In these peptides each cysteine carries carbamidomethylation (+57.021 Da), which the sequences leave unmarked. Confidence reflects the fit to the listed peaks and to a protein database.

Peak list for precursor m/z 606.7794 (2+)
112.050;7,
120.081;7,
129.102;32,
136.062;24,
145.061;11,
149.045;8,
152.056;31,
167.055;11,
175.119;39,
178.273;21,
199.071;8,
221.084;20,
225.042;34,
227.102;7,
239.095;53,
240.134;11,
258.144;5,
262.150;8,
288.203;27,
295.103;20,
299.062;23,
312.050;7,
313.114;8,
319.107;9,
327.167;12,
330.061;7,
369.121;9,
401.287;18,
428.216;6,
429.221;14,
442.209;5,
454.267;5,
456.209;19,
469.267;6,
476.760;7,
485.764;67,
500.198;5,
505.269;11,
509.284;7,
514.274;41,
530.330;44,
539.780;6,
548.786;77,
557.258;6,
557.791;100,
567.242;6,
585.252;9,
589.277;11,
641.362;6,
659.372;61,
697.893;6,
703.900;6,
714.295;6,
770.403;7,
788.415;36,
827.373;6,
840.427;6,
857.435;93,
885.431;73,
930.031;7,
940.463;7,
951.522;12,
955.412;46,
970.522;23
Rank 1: SGLS(+79.97)EEELLR - 0.99
Molecular formula: C47H82N13O22P; Theoretical neutral mass: 1211.5435 Da; Intensity explained: 53%; Backbone bonds with an ion: 8 of 9; Order taken from the database: S1-G2
Peak identities:
175.119  y1 +R
288.203  y2 +L
401.287  y3 +L
530.330  y4 +E
659.372  y5 +E
788.415  y6 +E
955.412  y7 +S(+79.97)
145.061  b2 +SG
258.144  b3 +L
641.362  y5-H2O
770.403  y6-H2O
857.435  y7-H3PO4
429.221  y7-H3PO4++
970.522  y8-H3PO4
485.764  y8-H3PO4++
514.274  y9-H3PO4++
240.134  b3-H2O
327.167  b4-H3PO4
456.209  b5-H3PO4
585.252  b6-H3PO4
714.295  b7-H3PO4
827.373  b8-H3PO4
940.463  b9-H3PO4
557.791  prec-H3PO4++

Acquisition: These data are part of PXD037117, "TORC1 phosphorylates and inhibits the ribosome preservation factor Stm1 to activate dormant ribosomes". Species listed for the study: Saccharomyces cerevisiae and Homo sapiens. Recorded for this sample: extract: phosphopeptides (Fe(III)-IMAC enrichment). Instrument = Orbitrap Fusion Lumos.